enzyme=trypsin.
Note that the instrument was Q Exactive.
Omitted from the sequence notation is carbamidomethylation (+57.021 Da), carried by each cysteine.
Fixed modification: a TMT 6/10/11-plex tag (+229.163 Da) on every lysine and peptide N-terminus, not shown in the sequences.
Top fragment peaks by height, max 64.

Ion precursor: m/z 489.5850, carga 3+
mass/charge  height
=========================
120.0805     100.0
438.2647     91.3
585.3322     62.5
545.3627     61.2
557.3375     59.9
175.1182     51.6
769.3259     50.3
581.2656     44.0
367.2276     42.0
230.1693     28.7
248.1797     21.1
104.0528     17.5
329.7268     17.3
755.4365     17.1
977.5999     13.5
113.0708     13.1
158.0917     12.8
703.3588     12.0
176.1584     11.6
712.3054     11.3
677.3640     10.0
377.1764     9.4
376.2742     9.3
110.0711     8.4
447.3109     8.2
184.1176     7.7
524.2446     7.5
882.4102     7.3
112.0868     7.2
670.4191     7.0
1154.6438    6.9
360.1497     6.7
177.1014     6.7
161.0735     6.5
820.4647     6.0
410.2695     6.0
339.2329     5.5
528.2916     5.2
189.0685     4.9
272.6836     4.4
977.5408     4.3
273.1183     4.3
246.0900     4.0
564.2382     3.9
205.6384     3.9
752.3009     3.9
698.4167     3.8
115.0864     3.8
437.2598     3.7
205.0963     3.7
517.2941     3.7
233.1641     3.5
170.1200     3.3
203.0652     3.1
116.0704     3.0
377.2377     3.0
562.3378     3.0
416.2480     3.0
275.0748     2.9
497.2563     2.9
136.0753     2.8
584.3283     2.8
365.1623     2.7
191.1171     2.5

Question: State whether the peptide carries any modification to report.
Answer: No modifications to list.

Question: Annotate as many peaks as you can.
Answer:
- immonium M, 104.0528
- immonium H, 110.0711
- immonium R-NH3, 112.0868
- immonium F, 120.0805
- y1-NH3, 158.0917
- internal GM-CO, 161.0735
- y1, 175.1182
- internal GF-CO, 177.1014
- b1++, 184.1176
- internal GM, 189.0685
- internal SD, 203.0652
- internal GF, 205.0963
- whole tag, 230.1693
- internal GMG, 246.0900
- y2-NH3, 273.1183
- a1, 339.2329
- y3-NH3, 360.1497
- b1, 367.2276
- y3, 377.1764
- a2, 410.2695
- b2, 438.2647
- y4, 524.2446
- a3, 557.3375
- y5-NH3, 564.2382
- y5, 581.2656
- b3, 585.3322
- a4, 670.4191
- b4, 698.4167
- y6, 712.3054
- y7-NH3, 752.3009
- b5, 755.4365
- y7, 769.3259
- y8, 882.4102

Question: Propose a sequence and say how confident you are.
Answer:
* HAFIGMGFSDR - secure

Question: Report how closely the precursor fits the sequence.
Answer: The calculated m/z equals 489.5852; accordingly, the error equals -0.5 ppm.

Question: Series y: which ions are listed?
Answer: y1, y3, y4, y5, y6, y7 and y8.

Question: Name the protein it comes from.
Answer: NECAP PHear domain-containing protein (NEMVEDRAFT_v1g171064, A7SIZ0), residues 102 to 112.